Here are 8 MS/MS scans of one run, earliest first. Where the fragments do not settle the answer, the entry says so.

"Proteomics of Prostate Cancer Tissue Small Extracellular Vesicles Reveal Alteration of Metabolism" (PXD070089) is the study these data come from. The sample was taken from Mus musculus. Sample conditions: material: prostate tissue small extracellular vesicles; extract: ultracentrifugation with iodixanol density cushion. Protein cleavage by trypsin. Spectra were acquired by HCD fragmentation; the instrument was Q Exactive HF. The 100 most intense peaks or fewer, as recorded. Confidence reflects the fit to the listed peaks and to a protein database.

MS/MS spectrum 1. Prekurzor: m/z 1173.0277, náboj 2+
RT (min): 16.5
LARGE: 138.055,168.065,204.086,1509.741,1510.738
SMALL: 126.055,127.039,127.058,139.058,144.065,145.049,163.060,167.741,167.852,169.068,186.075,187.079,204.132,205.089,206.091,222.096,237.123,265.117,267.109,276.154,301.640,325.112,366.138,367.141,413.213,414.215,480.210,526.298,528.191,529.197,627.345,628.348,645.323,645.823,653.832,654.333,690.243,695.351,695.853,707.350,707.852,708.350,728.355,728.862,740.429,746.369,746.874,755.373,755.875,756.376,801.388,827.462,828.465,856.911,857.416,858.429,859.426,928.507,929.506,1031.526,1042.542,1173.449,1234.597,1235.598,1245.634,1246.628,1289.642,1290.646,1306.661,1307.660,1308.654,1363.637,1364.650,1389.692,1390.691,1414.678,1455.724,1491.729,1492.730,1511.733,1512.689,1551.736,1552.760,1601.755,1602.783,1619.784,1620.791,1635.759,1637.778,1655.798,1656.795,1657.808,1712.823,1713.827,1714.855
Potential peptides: {"TYN[Glycan:HexNAc2Hex3Fuc1]TSITIHEK": 0.90}
Fragment assignments: 138.055 is HexNAc fragment oxonium, 139.058 is HexNAc fragment oxonium 13C, 144.065 is HexNAc fragment oxonium, 168.065 is HexNAc-2H2O oxonium, 169.068 is HexNAc-2H2O oxonium 13C, 186.075 is HexNAc-H2O oxonium, 187.079 is HexNAc-H2O oxonium 13C, 204.086 is HexNAc oxonium, 205.089 is HexNAc oxonium 13C, 206.091 is HexNAc oxonium 13C2, 237.123 is a2, 265.117 is b2, 267.109 is HE internal, 276.154 is y2, 366.138 is HexHexNAc oxonium, 367.141 is HexHexNAc oxonium 13C, 413.213 is y3, 414.215 is y3 13C, 526.298 is y4, 528.191 is Hex2HexNAc oxonium, 529.197 is Hex2HexNAc oxonium 13C, 627.345 is y5, 628.348 is y5 13C, 653.832 is Y0++, 654.333 is Y0++ 13C, 755.373 is Y1++, 755.875 is Y1++ 13C, 756.376 is Y1++ 13C2, 827.462 is y7, 828.465 is y7 13C, 856.911 is Y2++, 857.416 is Y2++ 13C, 928.507 is y8, 929.506 is y8 13C, 1306.661 is Y0, 1307.660 is Y0 13C, 1308.654 is Y0 13C2, 1509.741 is Y1, 1510.738 is Y1 13C, 1511.733 is Y1 13C2, 1655.798 is Y1+Fuc, 1656.795 is Y1+Fuc 13C, 1657.808 is Y1+Fuc 13C2, 1712.823 is Y2, 1713.827 is Y2 13C

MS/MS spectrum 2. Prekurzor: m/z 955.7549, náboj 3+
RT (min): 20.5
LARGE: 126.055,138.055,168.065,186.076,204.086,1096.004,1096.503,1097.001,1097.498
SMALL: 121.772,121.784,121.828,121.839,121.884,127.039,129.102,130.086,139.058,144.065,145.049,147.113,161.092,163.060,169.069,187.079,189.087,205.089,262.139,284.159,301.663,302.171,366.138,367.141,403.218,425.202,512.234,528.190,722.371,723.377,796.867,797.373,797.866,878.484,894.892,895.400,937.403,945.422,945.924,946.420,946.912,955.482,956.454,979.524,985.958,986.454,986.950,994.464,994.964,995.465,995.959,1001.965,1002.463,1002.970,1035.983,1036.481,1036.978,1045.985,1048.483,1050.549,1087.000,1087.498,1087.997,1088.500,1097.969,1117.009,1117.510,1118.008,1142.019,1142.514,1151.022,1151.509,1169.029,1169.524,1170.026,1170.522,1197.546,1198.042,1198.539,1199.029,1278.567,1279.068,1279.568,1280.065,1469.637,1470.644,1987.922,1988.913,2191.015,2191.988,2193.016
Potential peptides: {"TSITC[Carbamidomethyl]C[Carbamidomethyl]TN[Glycan:HexNAc2Hex2Fuc1]ATRPLSYDK via the M+1 peak": 0.90}
Fragment assignments: 129.102 is y1-H2O, 130.086 is y1-NH3, 138.055 is HexNAc fragment oxonium, 139.058 is HexNAc fragment oxonium 13C, 144.065 is HexNAc fragment oxonium, 147.113 is y1, 161.092 is a2, 168.065 is HexNAc-2H2O oxonium, 169.069 is HexNAc-2H2O oxonium 13C, 186.076 is HexNAc-H2O oxonium, 187.079 is HexNAc-H2O oxonium 13C, 189.087 is b2, 204.086 is HexNAc oxonium, 205.089 is HexNAc oxonium 13C, 262.139 is y2, 284.159 is b3-H2O, 302.171 is b3, 366.138 is HexHexNAc oxonium, 367.141 is HexHexNAc oxonium 13C, 403.218 is b4, 425.202 is y3, 512.234 is y4, 528.190 is Hex2HexNAc oxonium, 722.371 is y6, 723.377 is y6 13C, 979.524 is y8, 994.464 is Y0++, 994.964 is Y0++ 13C, 995.465 is Y0++ 13C2, 995.959 is Y0++ 13C3, 1050.549 is y9, 1096.004 is Y1++, 1096.503 is Y1++ 13C, 1097.001 is Y1++ 13C2, 1097.498 is Y1++ 13C3, 1169.029 is Y1+Fuc++, 1169.524 is Y1+Fuc++ 13C, 1170.026 is Y1+Fuc++ 13C2, 1170.522 is Y1+Fuc++ 13C3, 1197.546 is Y2++, 1198.042 is Y2++ 13C, 1198.539 is Y2++ 13C2, 1278.567 is Y3++, 1279.068 is Y3++ 13C, 1279.568 is Y3++ 13C2, 1280.065 is Y3++ 13C3, 1987.922 is Y0, 1988.913 is Y0 13C, 2191.015 is Y1

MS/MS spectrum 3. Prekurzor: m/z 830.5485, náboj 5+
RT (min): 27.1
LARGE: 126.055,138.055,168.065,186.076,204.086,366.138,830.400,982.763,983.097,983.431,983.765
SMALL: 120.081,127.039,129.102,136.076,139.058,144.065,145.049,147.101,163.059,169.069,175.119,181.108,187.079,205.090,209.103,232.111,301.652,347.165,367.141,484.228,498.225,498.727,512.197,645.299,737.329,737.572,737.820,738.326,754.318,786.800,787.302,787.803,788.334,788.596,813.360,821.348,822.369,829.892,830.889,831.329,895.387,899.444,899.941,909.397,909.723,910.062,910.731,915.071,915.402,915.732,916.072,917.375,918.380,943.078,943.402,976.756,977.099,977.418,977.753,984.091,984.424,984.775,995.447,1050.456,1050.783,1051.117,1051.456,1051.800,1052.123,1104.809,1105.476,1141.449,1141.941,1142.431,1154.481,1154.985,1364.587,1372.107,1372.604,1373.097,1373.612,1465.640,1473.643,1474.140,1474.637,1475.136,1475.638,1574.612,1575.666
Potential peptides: {"ALN[Glycan:HexNAc3Hex4Fuc1]HSEYFHQC[Carbamidomethyl]VFDLC[Carbamidomethyl]THHGDR via the M+2 peak": 0.90}
Fragment assignments: 120.081 is immonium F, 136.076 is immonium Y, 138.055 is HexNAc fragment oxonium, 139.058 is HexNAc fragment oxonium 13C, 144.065 is HexNAc fragment oxonium, 168.065 is HexNAc-2H2O oxonium, 169.069 is HexNAc-2H2O oxonium 13C, 175.119 is y1, 186.076 is HexNAc-H2O oxonium, 187.079 is HexNAc-H2O oxonium 13C, 204.086 is HexNAc oxonium, 205.090 is HexNAc oxonium 13C, 347.165 is y3, 366.138 is HexHexNAc oxonium, 367.141 is HexHexNAc oxonium 13C, 484.228 is y4, 498.225 is y8++, 498.727 is y8++ 13C, 512.197 is HexHexNAcFuc oxonium, 737.329 is Y1++++, 915.071 is Y0+++, 915.402 is Y0+++ 13C, 915.732 is Y0+++ 13C2, 916.072 is Y0+++ 13C3, 977.418 is y8-H2O, 982.763 is Y1+++, 983.097 is Y1+++ 13C, 983.431 is Y1+++ 13C2, 983.765 is Y1+++ 13C3, 995.447 is y8, 1050.456 is Y2+++, 1050.783 is Y2+++ 13C, 1051.117 is Y2+++ 13C2, 1051.456 is Y2+++ 13C3, 1154.481 is y18++, 1154.985 is y18++ 13C, 1372.107 is Y0++, 1372.604 is Y0++ 13C, 1373.097 is Y0++ 13C2, 1473.643 is Y1++, 1474.140 is Y1++ 13C, 1474.637 is Y1++ 13C2, 1475.136 is Y1++ 13C3

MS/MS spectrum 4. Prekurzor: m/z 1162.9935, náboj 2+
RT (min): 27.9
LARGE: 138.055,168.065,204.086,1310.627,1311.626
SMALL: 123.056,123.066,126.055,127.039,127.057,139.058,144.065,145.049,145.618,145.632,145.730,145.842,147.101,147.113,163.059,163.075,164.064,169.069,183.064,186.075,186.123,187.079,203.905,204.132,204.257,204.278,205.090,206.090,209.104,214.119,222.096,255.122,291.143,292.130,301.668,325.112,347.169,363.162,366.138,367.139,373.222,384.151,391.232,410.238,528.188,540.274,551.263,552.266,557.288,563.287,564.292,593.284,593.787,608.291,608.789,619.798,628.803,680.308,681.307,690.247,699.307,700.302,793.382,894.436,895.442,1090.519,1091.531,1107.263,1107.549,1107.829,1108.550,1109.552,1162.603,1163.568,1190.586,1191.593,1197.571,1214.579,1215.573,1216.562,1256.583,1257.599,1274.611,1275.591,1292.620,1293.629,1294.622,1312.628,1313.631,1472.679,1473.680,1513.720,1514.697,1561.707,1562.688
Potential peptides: {"N[Glycan:HexNAc2Hex5]VTIEC[Carbamidomethyl]PFK via the M+1 peak": 0.90}
Fragment assignments: 138.055 is HexNAc fragment oxonium, 139.058 is HexNAc fragment oxonium 13C, 144.065 is HexNAc fragment oxonium, 168.065 is HexNAc-2H2O oxonium, 169.069 is HexNAc-2H2O oxonium 13C, 186.075 is HexNAc-H2O oxonium, 187.079 is HexNAc-H2O oxonium 13C, 204.086 is HexNAc oxonium, 214.119 is b2, 366.138 is HexHexNAc oxonium, 367.139 is HexHexNAc oxonium 13C, 373.222 is y3-H2O, 391.232 is y3, 528.188 is Hex2HexNAc oxonium, 551.263 is y4, 552.266 is y4 13C, 680.308 is y5, 681.307 is y5 13C, 793.382 is y6, 894.436 is y7, 895.442 is y7 13C, 1107.549 is Y0, 1108.550 is Y0 13C, 1109.552 is Y0 13C2, 1310.627 is Y1, 1311.626 is Y1 13C, 1312.628 is Y1 13C2, 1313.631 is Y1 13C3, 1513.720 is Y2

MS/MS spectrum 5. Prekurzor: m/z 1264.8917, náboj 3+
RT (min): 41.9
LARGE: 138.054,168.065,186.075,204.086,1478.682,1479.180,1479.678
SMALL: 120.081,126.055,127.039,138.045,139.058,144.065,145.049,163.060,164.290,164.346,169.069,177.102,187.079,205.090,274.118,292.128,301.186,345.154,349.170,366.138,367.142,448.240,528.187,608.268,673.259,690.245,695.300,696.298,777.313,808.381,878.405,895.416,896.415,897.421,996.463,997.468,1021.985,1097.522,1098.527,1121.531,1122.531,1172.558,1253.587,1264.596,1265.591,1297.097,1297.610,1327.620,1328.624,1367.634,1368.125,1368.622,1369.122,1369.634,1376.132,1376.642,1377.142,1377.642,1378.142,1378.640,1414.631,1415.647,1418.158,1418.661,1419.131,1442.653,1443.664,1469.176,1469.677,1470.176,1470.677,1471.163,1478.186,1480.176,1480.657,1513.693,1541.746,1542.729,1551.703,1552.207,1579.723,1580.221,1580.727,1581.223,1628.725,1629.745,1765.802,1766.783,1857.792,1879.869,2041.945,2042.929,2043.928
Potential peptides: {"GFSASYTSIYIHDVNTTSLSC[Carbamidomethyl]VSDK plus an N-glycan near 1038 Da; its composition is open, taking the precursor as the M+2 isotope peak": 0.90}
Fragment assignments: 120.081 is immonium F, 138.054 is HexNAc fragment oxonium, 139.058 is HexNAc fragment oxonium 13C, 144.065 is HexNAc fragment oxonium, 168.065 is HexNAc-2H2O oxonium, 169.069 is HexNAc-2H2O oxonium 13C, 177.102 is a2, 186.075 is HexNAc-H2O oxonium, 187.079 is HexNAc-H2O oxonium 13C, 204.086 is HexNAc oxonium, 205.090 is HexNAc oxonium 13C, 274.118 is b3-H2O, 292.128 is b3, 345.154 is b4-H2O, 349.170 is y3, 366.138 is HexHexNAc oxonium, 367.142 is HexHexNAc oxonium 13C, 448.240 is y4, 528.187 is Hex2HexNAc oxonium, 608.268 is y5, 695.300 is y6, 696.298 is y6 13C, 808.381 is y7, 895.416 is y8, 896.415 is y8 13C, 897.421 is y8 13C2, 996.463 is y9, 997.468 is y9 13C, 1172.558 is b11-H2O, 1327.620 is b12, 1328.624 is b12 13C, 1376.642 is Y0++, 1377.142 is Y0++ 13C, 1377.642 is Y0++ 13C2, 1378.142 is Y0++ 13C3, 1442.653 is b13, 1443.664 is b13 13C, 1478.186 is Y1++, 1478.682 is Y1++ 13C, 1479.180 is Y1++ 13C2, 1479.678 is Y1++ 13C3, 1579.723 is Y2++, 1580.221 is Y2++ 13C, 1580.727 is Y2++ 13C2, 1581.223 is Y2++ 13C3

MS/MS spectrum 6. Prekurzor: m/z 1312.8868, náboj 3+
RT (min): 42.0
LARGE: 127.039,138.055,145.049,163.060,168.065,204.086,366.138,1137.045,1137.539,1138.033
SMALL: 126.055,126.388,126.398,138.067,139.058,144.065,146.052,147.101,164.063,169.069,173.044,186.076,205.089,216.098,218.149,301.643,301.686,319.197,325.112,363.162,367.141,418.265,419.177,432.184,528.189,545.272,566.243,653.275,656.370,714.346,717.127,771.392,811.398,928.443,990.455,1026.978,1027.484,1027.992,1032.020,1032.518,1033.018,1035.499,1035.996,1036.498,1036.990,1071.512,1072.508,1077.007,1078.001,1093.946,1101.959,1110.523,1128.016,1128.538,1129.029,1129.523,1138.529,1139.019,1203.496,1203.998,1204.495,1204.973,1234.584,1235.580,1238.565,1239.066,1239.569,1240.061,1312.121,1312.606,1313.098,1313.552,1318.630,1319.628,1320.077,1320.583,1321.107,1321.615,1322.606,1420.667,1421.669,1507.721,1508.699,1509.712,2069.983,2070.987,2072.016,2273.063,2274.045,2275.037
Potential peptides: {"TN[Glycan:HexNAc2Hex9]FSLSVSYNWDTHVTAK via the M+2 peak": 0.90}
Fragment assignments: 138.055 is HexNAc fragment oxonium, 139.058 is HexNAc fragment oxonium 13C, 144.065 is HexNAc fragment oxonium, 168.065 is HexNAc-2H2O oxonium, 169.069 is HexNAc-2H2O oxonium 13C, 186.076 is HexNAc-H2O oxonium, 204.086 is HexNAc oxonium, 205.089 is HexNAc oxonium 13C, 216.098 is b2, 218.149 is y2, 319.197 is y3, 363.162 is b3, 366.138 is HexHexNAc oxonium, 367.141 is HexHexNAc oxonium 13C, 418.265 is y4, 432.184 is b4-H2O, 528.189 is Hex2HexNAc oxonium, 545.272 is b5-H2O, 656.370 is y6, 771.392 is y7, 1035.499 is Y0++, 1035.996 is Y0++ 13C, 1036.498 is Y0++ 13C2, 1071.512 is y9, 1072.508 is y9 13C, 1137.045 is Y1++, 1137.539 is Y1++ 13C, 1138.033 is Y1++ 13C2, 1138.529 is Y1++ 13C3, 1234.584 is y10, 1235.580 is y10 13C, 1238.565 is Y2++, 1239.066 is Y2++ 13C, 1239.569 is Y2++ 13C2, 1240.061 is Y2++ 13C3, 1319.628 is Y3++, 1321.615 is y11, 1420.667 is y12, 1421.669 is y12 13C, 1507.721 is y13, 2069.983 is Y0, 2070.987 is Y0 13C, 2273.063 is Y1

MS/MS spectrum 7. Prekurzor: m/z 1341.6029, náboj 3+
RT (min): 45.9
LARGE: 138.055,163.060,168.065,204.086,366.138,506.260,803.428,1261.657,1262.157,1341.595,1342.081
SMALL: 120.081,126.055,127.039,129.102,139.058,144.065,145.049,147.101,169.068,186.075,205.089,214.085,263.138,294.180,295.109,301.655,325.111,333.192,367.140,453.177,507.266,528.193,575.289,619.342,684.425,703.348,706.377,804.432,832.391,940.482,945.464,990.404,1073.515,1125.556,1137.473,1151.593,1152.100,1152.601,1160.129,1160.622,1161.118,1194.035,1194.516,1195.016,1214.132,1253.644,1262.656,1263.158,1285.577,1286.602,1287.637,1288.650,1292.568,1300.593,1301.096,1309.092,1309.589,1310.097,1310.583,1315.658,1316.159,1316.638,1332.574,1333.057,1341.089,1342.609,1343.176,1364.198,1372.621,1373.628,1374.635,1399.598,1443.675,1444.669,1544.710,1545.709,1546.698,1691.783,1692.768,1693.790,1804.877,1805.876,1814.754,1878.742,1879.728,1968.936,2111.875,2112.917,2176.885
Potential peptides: {"KITIEVAN[Glycan:HexNAc2Hex8]YTLQLEQNQWK via the M+1 peak": 0.90}
Fragment assignments: 129.102 is y1-H2O, 138.055 is HexNAc fragment oxonium, 139.058 is HexNAc fragment oxonium 13C, 144.065 is HexNAc fragment oxonium, 168.065 is HexNAc-2H2O oxonium, 169.068 is HexNAc-2H2O oxonium 13C, 186.075 is HexNAc-H2O oxonium, 204.086 is HexNAc oxonium, 205.089 is HexNAc oxonium 13C, 333.192 is y2, 366.138 is HexHexNAc oxonium, 367.140 is HexHexNAc oxonium 13C, 506.260 is YTLQ internal, 507.266 is YTLQ internal 13C, 528.193 is Hex2HexNAc oxonium, 575.289 is y4, 684.425 is b6, 703.348 is y5, 832.391 is y6, 945.464 is y7, 1160.129 is Y0++, 1160.622 is Y0++ 13C, 1161.118 is Y0++ 13C2, 1261.657 is Y1++, 1262.157 is Y1++ 13C, 1262.656 is Y1++ 13C2, 1263.158 is Y1++ 13C3

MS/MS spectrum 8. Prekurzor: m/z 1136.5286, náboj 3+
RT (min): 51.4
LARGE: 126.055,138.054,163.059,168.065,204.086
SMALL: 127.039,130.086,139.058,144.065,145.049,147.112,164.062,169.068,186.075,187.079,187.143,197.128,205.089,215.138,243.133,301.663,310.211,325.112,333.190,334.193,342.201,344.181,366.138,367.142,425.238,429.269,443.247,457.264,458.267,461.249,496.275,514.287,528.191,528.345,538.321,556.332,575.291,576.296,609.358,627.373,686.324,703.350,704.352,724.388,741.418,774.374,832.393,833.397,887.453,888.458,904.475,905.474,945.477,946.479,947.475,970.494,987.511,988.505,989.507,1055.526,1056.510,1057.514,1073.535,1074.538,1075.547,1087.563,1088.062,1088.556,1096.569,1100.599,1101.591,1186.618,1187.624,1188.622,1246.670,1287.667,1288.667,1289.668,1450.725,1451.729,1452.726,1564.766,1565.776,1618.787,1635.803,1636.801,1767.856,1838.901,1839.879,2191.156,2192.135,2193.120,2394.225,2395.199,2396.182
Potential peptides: no confident match